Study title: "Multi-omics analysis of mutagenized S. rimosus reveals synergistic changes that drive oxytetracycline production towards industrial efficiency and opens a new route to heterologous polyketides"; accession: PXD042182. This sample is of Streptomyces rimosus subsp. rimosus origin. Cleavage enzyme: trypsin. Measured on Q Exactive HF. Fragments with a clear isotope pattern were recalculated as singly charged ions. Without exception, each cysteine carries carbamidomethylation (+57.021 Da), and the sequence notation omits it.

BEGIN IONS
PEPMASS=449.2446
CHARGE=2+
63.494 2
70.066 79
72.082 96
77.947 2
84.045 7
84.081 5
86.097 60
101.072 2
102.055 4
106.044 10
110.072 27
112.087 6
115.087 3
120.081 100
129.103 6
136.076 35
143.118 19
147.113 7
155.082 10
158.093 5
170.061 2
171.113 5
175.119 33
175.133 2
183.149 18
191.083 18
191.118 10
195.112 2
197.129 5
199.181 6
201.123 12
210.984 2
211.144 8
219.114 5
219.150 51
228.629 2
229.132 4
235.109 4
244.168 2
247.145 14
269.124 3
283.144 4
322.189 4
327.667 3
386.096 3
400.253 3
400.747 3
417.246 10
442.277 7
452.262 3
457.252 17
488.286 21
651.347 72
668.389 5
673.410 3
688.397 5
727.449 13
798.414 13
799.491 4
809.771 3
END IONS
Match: VFYALER
Conf.: almost certain
Calculated mass: 896.4756 Da
Mass error: -1.1 ppm
Share of listed intensity explained: 60%
Protein's organism: Streptomyces rimosus
Precursor neutral mass: 896.475 Da
Residues whose order the peaks leave open: L5-E6
Marked peaks: 72.082 (immonium V), 84.045 (immonium E-H2O), 86.097 (immonium L/I), 102.055 (immonium E), 112.087 (immonium R-NH3), 120.081 (immonium F), 136.076 (immonium Y), 158.093 (y1-NH3), 175.119 (y1), 219.150 (a2), 229.132 (b2-H2O), 235.109 (internal-YA), 247.145 (b2), 417.246 (y3), 488.286 (y4), 651.347 (y5), 798.414 (y6)